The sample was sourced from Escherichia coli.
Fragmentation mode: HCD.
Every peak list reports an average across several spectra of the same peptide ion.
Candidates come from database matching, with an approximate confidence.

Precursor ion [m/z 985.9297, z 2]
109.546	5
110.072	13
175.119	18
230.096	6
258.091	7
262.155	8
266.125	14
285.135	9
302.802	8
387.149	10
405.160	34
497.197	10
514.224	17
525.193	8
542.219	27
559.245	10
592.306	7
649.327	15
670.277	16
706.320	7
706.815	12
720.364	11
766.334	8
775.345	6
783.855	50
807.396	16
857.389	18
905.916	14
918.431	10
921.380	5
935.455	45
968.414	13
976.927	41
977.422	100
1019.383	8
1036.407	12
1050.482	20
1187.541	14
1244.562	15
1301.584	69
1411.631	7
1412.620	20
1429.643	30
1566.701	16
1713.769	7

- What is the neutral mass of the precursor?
  With 1.00728 as the proton mass, (m/z − 1.00728) × 2 = 1969.845 Da.

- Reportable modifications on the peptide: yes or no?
  Yes, list carbamidomethylation on C1.

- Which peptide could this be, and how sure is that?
  C[Carbamidomethyl]PFHQGGHDQSAGGGTTTR
How sure: high, 99%

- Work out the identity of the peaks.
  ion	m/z
y1 +R	175.119
y6	592.306
y7 +G	649.327
y8 +A	720.364
y9 +S	807.396
y10 +Q	935.455
y11 +D	1050.482
y12 +H	1187.541
y13 +G	1244.562
y14 +G	1301.584
y15 +Q	1429.643
y16 +H	1566.701
y16²⁺	783.855
y17 +F	1713.769
y17²⁺	857.389
y18²⁺ +P	905.916
b2 +C[Carbamidomethyl]P	258.091
b3 +F	405.160
b4 +H	542.219
b5 +Q	670.277
b8 +GGH	921.380
b9 +D	1036.407
y10-NH3	918.431
y15-H2O	1411.631
y15-NH3	1412.620
y15-H2O²⁺	706.320
y15-NH3²⁺	706.815
y16-NH3²⁺	775.345
b3-H2O	387.149
b9-NH3	1019.383
a2	230.096
a4	514.224
prec-H2O²⁺	976.927
prec-NH3²⁺	977.422
int(HQ)	266.125
int(FH)	285.135
imm(H)	110.072

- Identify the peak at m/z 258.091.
  Peak at m/z 258.091, assigned b2: the first 2 residues (CP), charge 1+.

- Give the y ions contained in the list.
  y1, y6, y7, y8, y9, y10, y11, y12, y13, y14, y15, y16, y17 and y18.

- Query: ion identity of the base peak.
  Peak m/z 977.422 -> prec-NH3²⁺: the whole peptide after loss of ammonia.

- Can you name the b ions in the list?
  b2, b3, b4, b5, b8 and b9.